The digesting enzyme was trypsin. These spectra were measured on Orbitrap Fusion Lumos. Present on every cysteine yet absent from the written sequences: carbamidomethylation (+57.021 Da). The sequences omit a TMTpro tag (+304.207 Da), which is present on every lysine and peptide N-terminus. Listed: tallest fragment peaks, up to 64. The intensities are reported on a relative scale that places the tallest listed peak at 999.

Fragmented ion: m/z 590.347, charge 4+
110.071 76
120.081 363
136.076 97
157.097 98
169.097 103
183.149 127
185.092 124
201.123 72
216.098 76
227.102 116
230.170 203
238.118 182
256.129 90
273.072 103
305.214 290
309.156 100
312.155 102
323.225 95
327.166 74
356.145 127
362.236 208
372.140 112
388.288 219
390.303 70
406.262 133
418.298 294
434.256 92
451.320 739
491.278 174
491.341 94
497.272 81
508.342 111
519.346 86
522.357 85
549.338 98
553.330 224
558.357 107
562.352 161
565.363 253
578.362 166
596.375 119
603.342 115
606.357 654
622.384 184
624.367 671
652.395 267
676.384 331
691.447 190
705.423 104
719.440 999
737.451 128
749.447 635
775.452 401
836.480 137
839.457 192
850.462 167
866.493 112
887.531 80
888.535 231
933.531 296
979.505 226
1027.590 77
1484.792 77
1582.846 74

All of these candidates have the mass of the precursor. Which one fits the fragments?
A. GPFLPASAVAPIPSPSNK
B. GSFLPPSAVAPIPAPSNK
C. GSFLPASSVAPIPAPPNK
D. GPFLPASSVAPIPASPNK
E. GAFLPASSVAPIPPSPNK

Which one? A, GPFLPASAVAPIPSPSNK. For the b and y ions, the match counts are 10 for A, 5 for B, 3 for C, 7 for D and 4 for E.

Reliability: 99%
Fragment matches: 120.081: F immonium, 238.118: internal PAS-H2O, 256.129: internal PAS, 305.214: tag ion, 327.166: internal PASA, 362.236: b1, 451.320: y1, 497.272: internal PASAVA, 565.363: y2, 578.362: a3, 606.357: b3, 652.395: y3, 691.447: a4, 719.440: b4, 749.447: y4, 836.480: y5, 887.531: b6, 933.531: y6, 1027.590: b8-H2O